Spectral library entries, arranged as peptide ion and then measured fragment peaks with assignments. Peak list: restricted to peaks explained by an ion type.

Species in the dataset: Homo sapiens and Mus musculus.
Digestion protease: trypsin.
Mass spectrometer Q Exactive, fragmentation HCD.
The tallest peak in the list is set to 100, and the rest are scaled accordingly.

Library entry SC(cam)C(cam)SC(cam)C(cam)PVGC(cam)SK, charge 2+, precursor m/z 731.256
[129.1022] 15.8 (y1-H2O+)
[133.0431] 59.1 (imm(C(cam)))
[147.1132] 13.8 (y1+)
[220.0760] 14.5 (a2+)
[234.1447] 42.6 (y2+)
[248.0699] 100.0 (b2+)
[408.0992] 36.5 (b3+)
[451.1956] 92.6 (y4+)
[647.3160] 85.2 (y6+)
[807.3445] 15.4 (y7+)
[1054.3998] 43.3 (y9+)
[1214.4265] 41.1 (y10+)
Match confidence: almost certain

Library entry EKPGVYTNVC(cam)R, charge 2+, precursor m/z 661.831
[155.0819] 31.1 (internal-PG)
[175.1190] 4.4 (y1+)
[226.1549] 5.1 (internal-KP)
[240.1341] 39.3 (b2-H2O+)
[254.1501] 25.1 (internal-PGV)
[258.1455] 6.5 (b2+)
[548.2578] 6.0 (y4+)
[649.3098] 23.8 (y5+)
[812.3732] 56.8 (y6+)
[911.4418] 13.3 (y7+)
[968.4617] 30.9 (y8+)
[1065.5161] 100.0 (y9+)
Match confidence: almost certain

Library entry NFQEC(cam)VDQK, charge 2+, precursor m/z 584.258
[101.0715] 16.0 (imm(Q))
[120.0810] 68.4 (imm(F))
[129.1024] 41.2 (y1-H2O+)
[130.0864] 24.4 (y1-NH3+)
[147.1126] 29.7 (y1+)
[234.1237] 100.0 (a2+)
[245.0926] 8.2 (b2-NH3+)
[257.1617] 8.0 (y2-H2O+)
[258.1086] 8.2 (internal-QE)
[258.1451] 37.5 (y2-NH3+)
[262.1182] 13.0 (b2+)
[275.1709] 28.1 (y2+)
[390.1957] 9.4 (y3+)
[489.2647] 9.2 (y4+)
[649.2970] 13.9 (y5+)
[778.3412] 25.1 (y6+)
[889.3769] 30.5 (y7-NH3+)
[906.3945] 27.5 (y7+)
Match confidence: almost certain